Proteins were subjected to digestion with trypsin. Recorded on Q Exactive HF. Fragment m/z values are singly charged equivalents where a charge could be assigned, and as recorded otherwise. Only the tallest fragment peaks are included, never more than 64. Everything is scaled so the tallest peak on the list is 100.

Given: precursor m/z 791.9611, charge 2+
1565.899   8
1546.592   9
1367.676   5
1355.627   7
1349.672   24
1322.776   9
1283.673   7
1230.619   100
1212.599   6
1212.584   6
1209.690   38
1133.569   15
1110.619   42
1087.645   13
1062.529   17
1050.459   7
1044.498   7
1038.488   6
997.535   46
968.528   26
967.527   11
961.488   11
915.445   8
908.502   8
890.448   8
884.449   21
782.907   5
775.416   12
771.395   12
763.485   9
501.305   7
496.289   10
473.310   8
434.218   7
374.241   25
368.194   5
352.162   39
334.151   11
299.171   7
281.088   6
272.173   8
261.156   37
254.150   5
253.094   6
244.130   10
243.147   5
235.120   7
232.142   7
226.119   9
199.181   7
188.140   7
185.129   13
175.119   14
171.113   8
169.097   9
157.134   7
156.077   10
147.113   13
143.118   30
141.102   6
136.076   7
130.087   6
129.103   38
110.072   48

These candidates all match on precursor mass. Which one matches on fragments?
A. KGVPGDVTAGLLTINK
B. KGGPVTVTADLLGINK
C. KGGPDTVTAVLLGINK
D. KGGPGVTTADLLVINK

The answer is KGGPGVTTADLLVINK, option D. Matches among the b and y ions: 5 for A, 6 for B, 6 for C and 12 for D.

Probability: 0.99
Ion assignments: 129.103: y1-H2O, 130.087: y1-NH3, 147.113: y1, 169.097: b2-NH3, 226.119: b3-NH3, 243.147: b3, 244.130: y2-NH3, 254.150: PGV internal, 261.156: y2, 374.241: y3, 434.218: b10-NH3^2, 473.310: y4, 496.289: b6, 884.449: b10, 997.535: b11, 1087.645: y10, 1110.619: b12, 1209.690: b13, 1322.776: b14